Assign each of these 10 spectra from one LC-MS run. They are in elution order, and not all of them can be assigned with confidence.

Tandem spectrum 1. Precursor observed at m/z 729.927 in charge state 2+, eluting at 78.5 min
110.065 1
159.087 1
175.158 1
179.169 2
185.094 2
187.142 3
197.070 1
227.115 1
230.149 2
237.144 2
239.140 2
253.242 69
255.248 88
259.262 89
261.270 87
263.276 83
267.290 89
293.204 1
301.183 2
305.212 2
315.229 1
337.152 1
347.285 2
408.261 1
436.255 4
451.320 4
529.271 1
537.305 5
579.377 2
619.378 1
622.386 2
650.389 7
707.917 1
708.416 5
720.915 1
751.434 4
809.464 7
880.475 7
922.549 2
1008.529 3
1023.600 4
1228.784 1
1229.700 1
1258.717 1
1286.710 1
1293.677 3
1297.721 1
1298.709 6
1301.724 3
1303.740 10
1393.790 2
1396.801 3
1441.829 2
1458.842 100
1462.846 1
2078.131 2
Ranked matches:
* [+304.2071]-MTITEQK[+304.2071]	90%
Chemical formula: C51[13C]14H113N11[15N]4O19S
Matched intensity: 22%
Marked peaks: y1 (451.320), y2 (579.377), y3 (708.416), y4 (809.464), y5 (922.549), y6 (1023.600), b1 (436.255), b2 (537.305), b3 (650.389), b4 (751.434), b5 (880.475), b6 (1008.529), a1 (408.261), a3 (622.386), precursor-H2O^2+ (720.915), precursor (1458.842), whole tag (305.212)

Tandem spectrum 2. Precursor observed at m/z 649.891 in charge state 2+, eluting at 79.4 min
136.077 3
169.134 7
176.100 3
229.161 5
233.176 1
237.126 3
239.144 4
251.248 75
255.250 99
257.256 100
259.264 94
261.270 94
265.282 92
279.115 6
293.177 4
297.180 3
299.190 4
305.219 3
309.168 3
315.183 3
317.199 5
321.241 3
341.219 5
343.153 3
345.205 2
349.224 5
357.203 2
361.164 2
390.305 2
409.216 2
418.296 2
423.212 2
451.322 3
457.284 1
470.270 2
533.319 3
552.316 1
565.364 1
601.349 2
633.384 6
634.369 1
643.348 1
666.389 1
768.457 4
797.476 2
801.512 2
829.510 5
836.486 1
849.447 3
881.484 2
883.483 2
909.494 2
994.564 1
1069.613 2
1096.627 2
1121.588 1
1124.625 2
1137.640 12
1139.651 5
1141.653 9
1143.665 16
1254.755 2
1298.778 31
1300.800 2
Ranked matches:
* [+304.2071]-LTGGPVPTPR	90%
Chemical formula: C52[13C]7H100N14[15N]2O16
Matched intensity: 3%
Marked peaks: y4 (470.270), y6 (666.389), y9 (881.484), b1 (418.296), b4 (633.384), b6 (829.510), y5-NH3 (552.316), a1 (390.305), a6 (801.512)

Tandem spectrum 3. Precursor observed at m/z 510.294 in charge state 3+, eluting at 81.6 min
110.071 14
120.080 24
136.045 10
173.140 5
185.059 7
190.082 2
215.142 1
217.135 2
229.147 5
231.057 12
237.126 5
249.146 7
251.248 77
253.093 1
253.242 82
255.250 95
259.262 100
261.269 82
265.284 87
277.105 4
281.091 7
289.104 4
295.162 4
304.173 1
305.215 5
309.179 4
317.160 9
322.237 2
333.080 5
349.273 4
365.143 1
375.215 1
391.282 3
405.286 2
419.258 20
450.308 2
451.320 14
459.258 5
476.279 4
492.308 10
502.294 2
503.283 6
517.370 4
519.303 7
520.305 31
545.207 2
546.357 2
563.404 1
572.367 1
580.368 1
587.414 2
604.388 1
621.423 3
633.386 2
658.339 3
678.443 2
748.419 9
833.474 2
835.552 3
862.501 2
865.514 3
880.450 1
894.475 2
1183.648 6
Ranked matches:
* [+304.2071]-NTLDC[+57.0215]GLK[+304.2071]	90%
Chemical formula: C53[13C]14H115N13[15N]4O20S
Matched intensity: 12%
Marked peaks: y1 (451.320), y3 (621.423), b1 (419.258), b2 (520.305), b3 (633.386), b4 (748.419), y3-NH3 (604.388), b2-H2O (502.294), b2-NH3 (503.283), a2 (492.308), whole tag (305.215)

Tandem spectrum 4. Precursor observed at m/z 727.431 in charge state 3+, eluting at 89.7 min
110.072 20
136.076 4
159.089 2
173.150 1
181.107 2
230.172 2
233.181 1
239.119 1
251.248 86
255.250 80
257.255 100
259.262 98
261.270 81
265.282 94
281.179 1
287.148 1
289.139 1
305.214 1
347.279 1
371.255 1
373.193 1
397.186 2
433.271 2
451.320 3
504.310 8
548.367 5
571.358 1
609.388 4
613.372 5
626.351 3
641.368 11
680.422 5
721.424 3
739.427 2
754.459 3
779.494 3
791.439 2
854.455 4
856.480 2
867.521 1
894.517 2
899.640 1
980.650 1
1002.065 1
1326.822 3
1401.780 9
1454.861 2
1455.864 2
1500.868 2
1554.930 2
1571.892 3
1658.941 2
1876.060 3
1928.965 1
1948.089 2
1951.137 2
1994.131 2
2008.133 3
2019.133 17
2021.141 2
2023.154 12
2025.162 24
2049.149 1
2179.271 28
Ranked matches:
* [+304.2071]-SYALDK[+304.2071]DVASAK[+304.2071]	90%
Chemical formula: C79[13C]21H165N17[15N]6O29
Matched intensity: 7%
Marked peaks: y1 (451.320), y3 (609.388), y4 (680.422), y5 (779.494), y6 (894.517), y7 (1326.822), y8^2+ (721.424), y9 (1554.930), b3 (626.351), b4 (739.427), b5 (854.455), b7 (1401.780), b8 (1500.868), b9 (1571.892), b10 (1658.941), b11-H2O^2+ (856.480), imm. Y (136.076), whole tag (305.214)

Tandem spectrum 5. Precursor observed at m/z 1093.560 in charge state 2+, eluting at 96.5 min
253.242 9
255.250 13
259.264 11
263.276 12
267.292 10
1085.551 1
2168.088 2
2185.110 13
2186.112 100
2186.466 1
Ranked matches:
* [+304.2071]-INVSGQWEGEC[+57.0215]NGK[+304.2071]	60%
* anything else	40%
Marked peaks: precursor (2186.112)

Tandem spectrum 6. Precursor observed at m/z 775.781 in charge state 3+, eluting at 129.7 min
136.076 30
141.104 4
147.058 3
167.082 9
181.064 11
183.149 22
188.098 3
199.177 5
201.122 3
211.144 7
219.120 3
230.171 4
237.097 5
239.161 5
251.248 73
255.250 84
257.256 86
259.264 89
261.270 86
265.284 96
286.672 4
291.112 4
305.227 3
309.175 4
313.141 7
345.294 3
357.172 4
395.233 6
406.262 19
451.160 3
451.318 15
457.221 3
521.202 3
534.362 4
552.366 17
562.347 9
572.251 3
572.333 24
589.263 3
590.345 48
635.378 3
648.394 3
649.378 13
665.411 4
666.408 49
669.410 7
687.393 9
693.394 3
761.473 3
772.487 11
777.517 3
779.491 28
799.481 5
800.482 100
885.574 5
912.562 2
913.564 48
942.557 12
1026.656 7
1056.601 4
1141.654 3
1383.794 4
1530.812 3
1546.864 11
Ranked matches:
* [+304.2071]-TPSPLILDQNYINTK[+304.2071]	99%
Chemical formula: C93[13C]14H175N21[15N]4O31
Matched intensity: 40%
Marked peaks: y1 (451.318), y2 (552.366), y3 (666.408), y4 (779.491), y5 (942.557), y6 (1056.601), b1 (406.262), b3 (590.345), b4 (687.393), b5 (800.482), b6 (913.564), b7 (1026.656), b10 (1383.794), y2-H2O (534.362), y3-H2O (648.394), y3-NH3 (649.378), y4-H2O (761.473), b3-H2O (572.333), a3 (562.347), a5 (772.487), a6 (885.574), imm. Y (136.076)

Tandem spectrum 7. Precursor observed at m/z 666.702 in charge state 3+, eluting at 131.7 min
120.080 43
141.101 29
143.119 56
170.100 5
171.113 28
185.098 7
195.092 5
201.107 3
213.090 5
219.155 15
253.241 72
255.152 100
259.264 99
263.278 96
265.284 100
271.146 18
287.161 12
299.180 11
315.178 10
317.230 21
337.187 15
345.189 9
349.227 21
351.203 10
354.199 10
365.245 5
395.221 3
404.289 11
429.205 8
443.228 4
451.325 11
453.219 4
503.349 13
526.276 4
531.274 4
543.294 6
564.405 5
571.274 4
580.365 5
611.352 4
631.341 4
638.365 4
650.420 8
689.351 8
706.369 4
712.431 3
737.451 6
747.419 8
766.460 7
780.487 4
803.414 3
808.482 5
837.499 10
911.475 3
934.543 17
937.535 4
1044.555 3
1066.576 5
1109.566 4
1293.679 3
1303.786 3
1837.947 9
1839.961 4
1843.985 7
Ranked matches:
* [+304.2071]-VVFSAEELIYPDRR	90%
Chemical formula: C85[13C]7H145N21[15N]2O26
Matched intensity: 11%
Marked peaks: y4 (543.294), y5 (706.369), y10^2+ (631.341), b1 (404.289), b2 (503.349), b3 (650.420), b4 (737.451), b5 (808.482), b6 (937.535), b7 (1066.576), y4-NH3 (526.276), y8-NH3 (1044.555), imm. F (120.080)

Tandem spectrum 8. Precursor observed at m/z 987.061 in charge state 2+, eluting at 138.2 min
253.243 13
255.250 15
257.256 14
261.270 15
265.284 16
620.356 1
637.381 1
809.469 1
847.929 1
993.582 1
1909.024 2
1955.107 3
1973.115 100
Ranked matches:
* [+304.2071]-TVDNFVALATGEK[+304.2071]	90%
Chemical formula: C76[13C]14H147N17[15N]4O27
Matched intensity: 57%
Marked peaks: y3 (637.381), y5 (809.469), y7 (993.582), b3 (620.356), precursor (1973.115)

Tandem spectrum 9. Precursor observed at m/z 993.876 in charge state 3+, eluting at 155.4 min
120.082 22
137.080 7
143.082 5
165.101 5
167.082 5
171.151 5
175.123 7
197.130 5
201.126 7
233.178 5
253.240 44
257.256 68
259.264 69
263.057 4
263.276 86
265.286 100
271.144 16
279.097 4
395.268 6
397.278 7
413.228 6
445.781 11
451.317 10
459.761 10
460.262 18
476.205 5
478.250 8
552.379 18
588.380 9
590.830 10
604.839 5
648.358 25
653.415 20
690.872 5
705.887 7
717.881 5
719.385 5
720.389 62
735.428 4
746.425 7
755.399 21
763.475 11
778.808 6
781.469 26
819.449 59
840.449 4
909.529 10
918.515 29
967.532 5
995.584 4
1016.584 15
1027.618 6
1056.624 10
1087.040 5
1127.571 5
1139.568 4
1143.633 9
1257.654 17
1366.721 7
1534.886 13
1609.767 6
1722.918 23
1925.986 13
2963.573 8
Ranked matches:
* [+304.2071]-DSAAAVVVYDITNVNSFQQTTK[+304.2071]	90%
Chemical formula: C119[13C]14H213N29[15N]4O43
Matched intensity: 27%
Marked peaks: y1 (451.317), y3 (653.415), y4 (781.469), y5 (909.529), y7 (1143.633), y8 (1257.654), b5 (720.389), b6 (819.449), b7 (918.515), b14 (1722.918), imm. F (120.082)

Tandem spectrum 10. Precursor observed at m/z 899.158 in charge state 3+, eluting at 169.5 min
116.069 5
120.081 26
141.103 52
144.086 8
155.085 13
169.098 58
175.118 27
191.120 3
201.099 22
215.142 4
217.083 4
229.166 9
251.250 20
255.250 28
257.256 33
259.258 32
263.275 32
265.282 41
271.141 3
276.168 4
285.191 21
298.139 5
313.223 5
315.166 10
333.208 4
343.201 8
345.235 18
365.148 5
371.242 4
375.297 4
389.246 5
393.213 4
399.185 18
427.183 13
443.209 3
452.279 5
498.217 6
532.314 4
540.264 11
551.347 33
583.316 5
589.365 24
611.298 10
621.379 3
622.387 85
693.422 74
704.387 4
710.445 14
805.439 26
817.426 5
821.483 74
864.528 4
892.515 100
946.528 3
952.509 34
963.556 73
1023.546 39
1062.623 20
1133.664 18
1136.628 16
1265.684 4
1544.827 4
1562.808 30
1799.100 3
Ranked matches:
* [+304.2071]-FVAAQAAVAPAEELAFTDSLITR	99%
Chemical formula: C116[13C]7H196N28[15N]2O37
Matched intensity: 70%
Marked peaks: y1 (175.118), y2 (276.168), y3 (389.246), y5 (589.365), y6 (704.387), y7 (805.439), y8 (952.509), y9 (1023.546), y10 (1136.628), y11 (1265.684), y14 (1562.808), y15^2+ (817.426), b1 (452.279), b2 (551.347), b3 (622.387), b4 (693.422), b5 (821.483), b6 (892.515), b7 (963.556), b8 (1062.623), b9 (1133.664), y3-H2O (371.242), b7-NH3 (946.528), a6 (864.528), int(AP-CO) (141.103), int(AP) (169.098), int(TD) (217.083), int(AAQ) (271.141), int(PAE) (298.139), int(PAEE) (427.183), int(AEEL) (443.209), int(PAEEL) (540.264), int(PAEELA) (611.298), imm. F (120.081)

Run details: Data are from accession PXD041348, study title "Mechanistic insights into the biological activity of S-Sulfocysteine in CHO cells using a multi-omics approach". The sample was obtained from Cricetulus griseus. Sample details: run type: fraction series; strain: CHO-K1 GS; material: cells; extract: tryptic peptides, high pH reversed-phase fraction; fraction: fraction 3. Proteolysis: trypsin. Acquisition instrument: timsTOF Pro.